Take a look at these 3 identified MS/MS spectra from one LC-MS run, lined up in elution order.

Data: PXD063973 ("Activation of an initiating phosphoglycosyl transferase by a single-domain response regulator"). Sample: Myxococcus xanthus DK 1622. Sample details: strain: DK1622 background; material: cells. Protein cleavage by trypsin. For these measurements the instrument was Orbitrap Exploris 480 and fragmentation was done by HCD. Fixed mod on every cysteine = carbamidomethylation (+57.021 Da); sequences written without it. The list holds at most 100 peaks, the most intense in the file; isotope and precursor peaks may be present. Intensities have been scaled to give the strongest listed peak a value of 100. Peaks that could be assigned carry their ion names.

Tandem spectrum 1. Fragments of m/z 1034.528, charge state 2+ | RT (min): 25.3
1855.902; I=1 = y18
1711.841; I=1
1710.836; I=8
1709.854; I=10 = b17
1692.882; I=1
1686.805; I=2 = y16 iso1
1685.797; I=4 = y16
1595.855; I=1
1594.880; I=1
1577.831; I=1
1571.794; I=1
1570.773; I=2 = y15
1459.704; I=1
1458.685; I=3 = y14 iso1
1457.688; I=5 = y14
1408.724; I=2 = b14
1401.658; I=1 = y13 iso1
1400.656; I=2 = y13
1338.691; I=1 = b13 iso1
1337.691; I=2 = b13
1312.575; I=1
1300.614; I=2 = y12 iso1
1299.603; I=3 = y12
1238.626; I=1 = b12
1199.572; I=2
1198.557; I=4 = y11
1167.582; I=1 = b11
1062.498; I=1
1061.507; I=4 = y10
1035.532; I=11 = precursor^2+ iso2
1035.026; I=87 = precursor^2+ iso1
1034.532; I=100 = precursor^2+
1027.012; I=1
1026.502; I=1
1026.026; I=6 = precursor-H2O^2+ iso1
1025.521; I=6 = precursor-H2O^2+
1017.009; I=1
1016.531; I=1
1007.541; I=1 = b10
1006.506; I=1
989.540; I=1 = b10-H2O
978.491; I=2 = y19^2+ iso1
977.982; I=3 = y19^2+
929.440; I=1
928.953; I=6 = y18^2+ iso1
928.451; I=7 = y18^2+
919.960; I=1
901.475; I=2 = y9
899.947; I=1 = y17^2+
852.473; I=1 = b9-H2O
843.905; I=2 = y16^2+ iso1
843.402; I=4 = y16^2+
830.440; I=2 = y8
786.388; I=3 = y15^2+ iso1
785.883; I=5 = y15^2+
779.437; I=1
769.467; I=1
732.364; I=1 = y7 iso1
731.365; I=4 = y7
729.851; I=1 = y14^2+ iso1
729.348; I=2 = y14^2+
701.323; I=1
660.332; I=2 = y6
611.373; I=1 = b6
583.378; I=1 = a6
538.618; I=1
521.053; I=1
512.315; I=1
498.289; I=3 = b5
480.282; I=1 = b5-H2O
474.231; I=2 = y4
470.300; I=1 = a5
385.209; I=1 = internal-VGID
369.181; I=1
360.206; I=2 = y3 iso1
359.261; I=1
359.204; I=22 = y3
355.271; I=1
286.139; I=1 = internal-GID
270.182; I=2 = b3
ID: IVGIDLGTTHCAVASVDPSR, near certain, 99%

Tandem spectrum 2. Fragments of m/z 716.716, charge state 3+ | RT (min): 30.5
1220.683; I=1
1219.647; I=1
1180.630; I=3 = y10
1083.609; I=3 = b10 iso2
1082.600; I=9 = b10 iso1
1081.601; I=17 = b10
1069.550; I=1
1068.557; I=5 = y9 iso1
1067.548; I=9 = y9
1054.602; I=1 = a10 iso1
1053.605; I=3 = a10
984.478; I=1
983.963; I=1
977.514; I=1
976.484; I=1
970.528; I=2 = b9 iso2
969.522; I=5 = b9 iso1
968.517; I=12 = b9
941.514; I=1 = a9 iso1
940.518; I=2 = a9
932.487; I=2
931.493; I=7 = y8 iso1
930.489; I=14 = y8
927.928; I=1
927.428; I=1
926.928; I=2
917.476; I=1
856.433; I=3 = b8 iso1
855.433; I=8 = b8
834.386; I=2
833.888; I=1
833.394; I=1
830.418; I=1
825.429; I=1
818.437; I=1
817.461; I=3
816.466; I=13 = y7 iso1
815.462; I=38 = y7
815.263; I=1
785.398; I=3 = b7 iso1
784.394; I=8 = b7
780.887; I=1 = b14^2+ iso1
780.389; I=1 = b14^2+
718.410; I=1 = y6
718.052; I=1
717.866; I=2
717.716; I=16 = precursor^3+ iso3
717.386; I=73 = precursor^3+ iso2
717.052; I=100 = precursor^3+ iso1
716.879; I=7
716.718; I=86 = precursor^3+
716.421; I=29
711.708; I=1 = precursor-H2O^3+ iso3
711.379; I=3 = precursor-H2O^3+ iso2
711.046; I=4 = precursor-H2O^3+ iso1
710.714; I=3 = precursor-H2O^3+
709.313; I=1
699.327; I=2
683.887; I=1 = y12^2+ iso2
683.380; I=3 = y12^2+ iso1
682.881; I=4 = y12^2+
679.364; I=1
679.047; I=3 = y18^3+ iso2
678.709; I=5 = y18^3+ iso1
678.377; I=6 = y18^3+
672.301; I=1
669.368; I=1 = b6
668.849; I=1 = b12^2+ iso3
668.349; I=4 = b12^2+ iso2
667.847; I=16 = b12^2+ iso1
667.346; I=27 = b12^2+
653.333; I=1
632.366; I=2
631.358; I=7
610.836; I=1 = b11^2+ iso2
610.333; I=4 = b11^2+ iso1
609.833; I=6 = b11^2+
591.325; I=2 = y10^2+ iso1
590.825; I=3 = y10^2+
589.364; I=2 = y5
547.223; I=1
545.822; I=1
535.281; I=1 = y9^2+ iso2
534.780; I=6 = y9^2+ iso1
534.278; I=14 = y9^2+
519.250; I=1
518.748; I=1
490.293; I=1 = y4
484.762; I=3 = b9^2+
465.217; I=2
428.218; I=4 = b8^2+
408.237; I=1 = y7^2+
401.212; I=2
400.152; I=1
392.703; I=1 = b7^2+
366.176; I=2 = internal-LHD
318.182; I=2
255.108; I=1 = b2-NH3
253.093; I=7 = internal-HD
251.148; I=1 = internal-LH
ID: DRLNAVDALLHDPEVTTLR, near certain, 99%

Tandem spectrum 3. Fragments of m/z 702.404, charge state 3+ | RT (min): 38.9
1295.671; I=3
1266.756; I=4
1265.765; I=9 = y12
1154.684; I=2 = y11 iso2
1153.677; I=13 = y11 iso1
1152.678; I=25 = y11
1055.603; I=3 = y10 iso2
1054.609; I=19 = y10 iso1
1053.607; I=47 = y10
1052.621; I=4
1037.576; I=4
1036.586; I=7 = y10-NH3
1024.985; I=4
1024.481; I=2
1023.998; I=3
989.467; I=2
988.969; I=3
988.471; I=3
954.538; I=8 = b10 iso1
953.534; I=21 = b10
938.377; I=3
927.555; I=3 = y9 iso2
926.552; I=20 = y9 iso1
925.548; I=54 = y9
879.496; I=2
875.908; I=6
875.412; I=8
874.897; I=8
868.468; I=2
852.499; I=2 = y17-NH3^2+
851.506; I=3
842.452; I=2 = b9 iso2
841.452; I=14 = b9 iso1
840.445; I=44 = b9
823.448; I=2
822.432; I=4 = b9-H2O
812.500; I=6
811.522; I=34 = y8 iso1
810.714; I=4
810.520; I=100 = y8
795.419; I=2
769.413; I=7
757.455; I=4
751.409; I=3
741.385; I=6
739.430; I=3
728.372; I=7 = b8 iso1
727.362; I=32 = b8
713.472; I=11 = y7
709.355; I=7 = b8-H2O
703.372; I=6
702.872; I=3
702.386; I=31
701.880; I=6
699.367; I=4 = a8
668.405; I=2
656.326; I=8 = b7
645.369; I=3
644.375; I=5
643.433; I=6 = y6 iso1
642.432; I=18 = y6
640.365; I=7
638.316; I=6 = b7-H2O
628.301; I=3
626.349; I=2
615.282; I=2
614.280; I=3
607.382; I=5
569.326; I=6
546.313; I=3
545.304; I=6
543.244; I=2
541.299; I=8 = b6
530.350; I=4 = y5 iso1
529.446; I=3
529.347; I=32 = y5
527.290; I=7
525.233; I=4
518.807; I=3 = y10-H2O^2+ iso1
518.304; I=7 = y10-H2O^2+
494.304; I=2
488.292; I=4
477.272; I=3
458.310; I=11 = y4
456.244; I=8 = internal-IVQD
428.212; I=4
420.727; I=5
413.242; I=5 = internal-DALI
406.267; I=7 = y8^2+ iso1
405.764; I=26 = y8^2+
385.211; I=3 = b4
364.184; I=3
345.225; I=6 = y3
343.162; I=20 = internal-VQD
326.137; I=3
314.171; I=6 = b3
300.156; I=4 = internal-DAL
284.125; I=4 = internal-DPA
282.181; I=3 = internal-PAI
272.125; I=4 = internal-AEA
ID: IAEAGVDALIVQDPAIALVAR, near certain, 99%